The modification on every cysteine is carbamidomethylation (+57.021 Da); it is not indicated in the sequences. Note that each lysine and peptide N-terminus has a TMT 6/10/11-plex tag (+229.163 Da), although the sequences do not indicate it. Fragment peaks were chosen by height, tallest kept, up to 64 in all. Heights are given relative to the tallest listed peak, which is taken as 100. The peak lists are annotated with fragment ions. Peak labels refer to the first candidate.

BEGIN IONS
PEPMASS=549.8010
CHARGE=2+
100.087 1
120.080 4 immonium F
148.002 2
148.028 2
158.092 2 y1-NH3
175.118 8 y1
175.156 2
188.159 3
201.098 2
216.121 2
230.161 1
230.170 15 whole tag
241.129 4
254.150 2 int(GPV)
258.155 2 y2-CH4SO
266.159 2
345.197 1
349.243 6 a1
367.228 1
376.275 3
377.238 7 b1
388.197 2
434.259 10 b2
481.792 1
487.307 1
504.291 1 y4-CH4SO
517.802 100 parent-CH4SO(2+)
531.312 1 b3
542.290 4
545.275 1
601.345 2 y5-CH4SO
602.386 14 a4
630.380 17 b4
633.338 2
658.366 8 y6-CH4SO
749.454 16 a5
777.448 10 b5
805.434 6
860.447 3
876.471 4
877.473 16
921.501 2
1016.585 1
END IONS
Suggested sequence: FGPVFM[+15.9949]R (99%)
PTMs: oxidation on M6
Molecular formula: C49[13C]4H80N11[15N]O11S
Precursor error: -1.8 ppm
Intensity explained: 76%
Bond coverage: 6 of 6
From protein: Pentatricopeptide repeat-containing protein 2, mitochondrial (Ptcd2, Q8R3K3)
Position in protein: 125-131
Residues whose order the peaks leave open: none

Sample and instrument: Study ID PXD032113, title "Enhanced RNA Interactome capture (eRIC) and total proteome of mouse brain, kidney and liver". The biological material was derived from Mus musculus. The sample: strain: C57BL/6J; genotype: wild type. Digest: trypsin. Instrument for these spectra: Orbitrap Fusion Lumos.